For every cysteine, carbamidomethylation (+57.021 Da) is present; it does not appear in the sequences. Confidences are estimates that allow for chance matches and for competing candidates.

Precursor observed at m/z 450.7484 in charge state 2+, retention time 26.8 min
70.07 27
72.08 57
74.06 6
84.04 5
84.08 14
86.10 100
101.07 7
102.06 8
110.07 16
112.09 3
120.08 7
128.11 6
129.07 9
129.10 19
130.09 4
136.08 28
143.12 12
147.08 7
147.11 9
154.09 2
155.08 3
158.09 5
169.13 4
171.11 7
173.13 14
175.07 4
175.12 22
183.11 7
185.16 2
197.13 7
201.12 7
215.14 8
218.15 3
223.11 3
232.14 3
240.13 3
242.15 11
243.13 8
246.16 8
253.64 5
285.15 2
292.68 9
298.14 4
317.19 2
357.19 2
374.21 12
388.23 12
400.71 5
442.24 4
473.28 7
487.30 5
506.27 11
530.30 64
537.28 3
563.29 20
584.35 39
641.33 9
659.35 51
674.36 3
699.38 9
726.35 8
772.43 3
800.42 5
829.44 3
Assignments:
mz,ion
175.12,y1 +R
246.16,y2 +A
374.21,y3 +Q
473.28,y4 +V
530.30,y5 +G
659.35,y6 +E
772.43,y7 +L
829.44,y8 +G
129.07,b2 +AG
242.15,b3 +L
158.09,y1-NH3
357.19,y3-NH3
641.33,y6-H2O
101.07,a2
143.12,internal GL-CO
171.11,internal GL
215.14,internal LE-CO
243.13,internal LE
285.15,internal GVQ
72.08,immonium V
84.04,immonium E-H2O
86.10,immonium L/I
102.06,immonium E
112.09,immonium R-NH3
Candidate: AGLEGVQAR
Confidence in the match: 0.99
Mods: none
Molecular formula: C37H65N13O13
Monoisotopic mass: 899.4825 Da
Protein: Dihydroxyacetone kinase (RAM_39800, A0A9R0P551)
Residues: 112-120
Organism: Amycolatopsis mediterranei
Precursor neutral mass: 899.482 Da
Stretches of unproven order: none
Probable second peptide in the scan: VTDPVAAAR (2+, m/z 450.25): b2 201.12, y3 317.19, y4 388.23, y5 487.30, y6 584.35, y7 699.38

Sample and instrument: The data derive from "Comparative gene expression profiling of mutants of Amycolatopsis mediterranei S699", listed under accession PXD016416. Species: Amycolatopsis mediterranei S699. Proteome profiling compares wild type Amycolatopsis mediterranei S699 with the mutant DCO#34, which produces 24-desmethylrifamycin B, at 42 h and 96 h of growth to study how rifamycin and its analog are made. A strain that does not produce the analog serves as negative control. Experimental condition: material: cells. Proteolytic enzyme: trypsin. The spectra were recorded on Q Exactive.